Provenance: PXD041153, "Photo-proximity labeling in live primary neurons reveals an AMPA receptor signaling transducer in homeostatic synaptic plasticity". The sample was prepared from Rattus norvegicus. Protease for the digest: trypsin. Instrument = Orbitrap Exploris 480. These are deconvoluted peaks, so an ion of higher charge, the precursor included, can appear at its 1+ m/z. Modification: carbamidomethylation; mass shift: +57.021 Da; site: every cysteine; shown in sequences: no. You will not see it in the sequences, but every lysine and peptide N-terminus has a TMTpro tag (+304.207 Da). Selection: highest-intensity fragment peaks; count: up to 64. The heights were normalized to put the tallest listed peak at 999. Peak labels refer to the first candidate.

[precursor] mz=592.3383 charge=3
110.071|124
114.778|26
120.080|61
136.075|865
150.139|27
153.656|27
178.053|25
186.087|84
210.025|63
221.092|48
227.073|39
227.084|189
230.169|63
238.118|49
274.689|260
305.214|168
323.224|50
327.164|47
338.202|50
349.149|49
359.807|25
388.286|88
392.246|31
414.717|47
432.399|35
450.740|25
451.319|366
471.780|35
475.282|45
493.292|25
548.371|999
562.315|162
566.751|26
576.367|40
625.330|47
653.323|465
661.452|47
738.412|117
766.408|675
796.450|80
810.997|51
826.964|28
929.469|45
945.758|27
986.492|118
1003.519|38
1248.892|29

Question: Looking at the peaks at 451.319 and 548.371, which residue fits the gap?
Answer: The observed gap, 97.052, agrees with the residue mass of proline (P), 97.053.

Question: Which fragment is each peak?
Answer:
- 451.319: y1
- 548.371: y2
- 274.689: y2(2+)
- 661.452: y3
- 392.246: b1
- 493.292: b2
- 653.323: b3
- 766.408: b4
- 929.469: b5
- 986.492: b6
- 475.282: b2-H2O
- 625.330: a3
- 738.412: a4
- 186.087: int(GQ)
- 221.092: int(YG)
- 349.149: int(YGQ)
- 136.075: immonium Y
- 305.214: tag ion

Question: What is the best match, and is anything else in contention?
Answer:
#1 STCLYGQLPK, probability 99%

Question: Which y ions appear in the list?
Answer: y1, y2 and y3.

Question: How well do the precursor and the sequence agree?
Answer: Calc. m/z 592.3388, error -0.8 ppm.

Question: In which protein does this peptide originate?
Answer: Glutathione S-transferase P (Gstp1, P04906), residues 46 to 55; number of other genes with the same peptide: 1.

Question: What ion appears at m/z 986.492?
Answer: The signal at m/z 986.492 corresponds to b6, namely the first 6 residues (STCLYG), charge 1+.